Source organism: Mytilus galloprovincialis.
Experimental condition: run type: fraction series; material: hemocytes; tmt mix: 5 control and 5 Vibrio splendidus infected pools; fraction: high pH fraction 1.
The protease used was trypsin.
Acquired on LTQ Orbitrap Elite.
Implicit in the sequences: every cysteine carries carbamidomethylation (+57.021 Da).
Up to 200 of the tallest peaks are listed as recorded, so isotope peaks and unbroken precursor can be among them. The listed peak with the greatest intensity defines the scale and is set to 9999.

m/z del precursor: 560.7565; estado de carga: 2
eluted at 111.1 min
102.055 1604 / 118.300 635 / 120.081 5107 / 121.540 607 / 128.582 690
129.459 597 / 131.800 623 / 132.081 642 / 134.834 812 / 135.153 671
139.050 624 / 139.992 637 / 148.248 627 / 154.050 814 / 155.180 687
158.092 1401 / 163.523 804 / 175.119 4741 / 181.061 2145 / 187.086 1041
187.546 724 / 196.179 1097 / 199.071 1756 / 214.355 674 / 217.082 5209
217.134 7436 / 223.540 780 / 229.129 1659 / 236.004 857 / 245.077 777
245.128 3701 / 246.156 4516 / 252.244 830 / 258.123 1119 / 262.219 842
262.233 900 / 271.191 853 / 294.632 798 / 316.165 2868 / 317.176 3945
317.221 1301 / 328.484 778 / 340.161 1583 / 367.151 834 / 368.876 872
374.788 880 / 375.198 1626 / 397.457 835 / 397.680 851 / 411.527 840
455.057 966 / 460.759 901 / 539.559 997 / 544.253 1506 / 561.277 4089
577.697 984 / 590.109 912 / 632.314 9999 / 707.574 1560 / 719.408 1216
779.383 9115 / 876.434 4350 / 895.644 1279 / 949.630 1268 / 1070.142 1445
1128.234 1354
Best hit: DEPFAWEAR [99%]
Elemental formula: C51H69N13O16 | Error: -0.1 ppm | Share of listed intensity explained: 56% | Backbone bonds with an ion: 6 of 8 | Protein match: Staphylococcal nuclease domain-containing protein 1 (MGAL_10B092222A, A0A8B6CGD1)
Ion assignments: 632.314 y5, 779.383 y6, 217.134 PF-CO internal, 217.082 a2, 120.081 imm. F, 175.119 y1, 246.156 y2, 876.434 y7, 245.128 PF internal, 316.165 PFA internal, 229.129 y2-NH3, 375.198 y3, 102.055 imm. E, 544.253 y4-NH3, 158.092 y1-NH3, 258.123 AW internal, 245.077 b2